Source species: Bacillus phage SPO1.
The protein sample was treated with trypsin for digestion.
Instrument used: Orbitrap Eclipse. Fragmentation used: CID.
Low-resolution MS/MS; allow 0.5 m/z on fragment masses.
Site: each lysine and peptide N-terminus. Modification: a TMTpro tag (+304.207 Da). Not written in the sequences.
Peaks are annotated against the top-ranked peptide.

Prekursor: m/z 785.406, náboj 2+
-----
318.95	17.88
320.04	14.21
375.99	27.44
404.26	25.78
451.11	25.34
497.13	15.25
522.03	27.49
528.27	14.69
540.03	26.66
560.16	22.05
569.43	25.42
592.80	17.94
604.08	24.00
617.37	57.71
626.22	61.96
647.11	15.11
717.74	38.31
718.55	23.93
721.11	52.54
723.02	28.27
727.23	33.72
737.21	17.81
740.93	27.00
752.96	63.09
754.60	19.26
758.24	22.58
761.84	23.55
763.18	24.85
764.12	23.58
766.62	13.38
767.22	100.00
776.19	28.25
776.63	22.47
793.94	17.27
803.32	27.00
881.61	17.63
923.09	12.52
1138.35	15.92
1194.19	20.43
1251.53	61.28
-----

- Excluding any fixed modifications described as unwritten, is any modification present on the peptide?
  Yes. To report: oxidation on M4.

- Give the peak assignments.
  318.95 y3 | 647.11 y6 | 375.99 b1 | 560.16 b3 | 1138.35 b8 | 1251.53 b9 | 758.24 y7-H2O

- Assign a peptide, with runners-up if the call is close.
  #1 AAIM(ox)SENTISNV (secure, 99%)

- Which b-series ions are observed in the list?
  b1, b3, b8 and b9.

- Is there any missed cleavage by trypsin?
  The peptide contains none.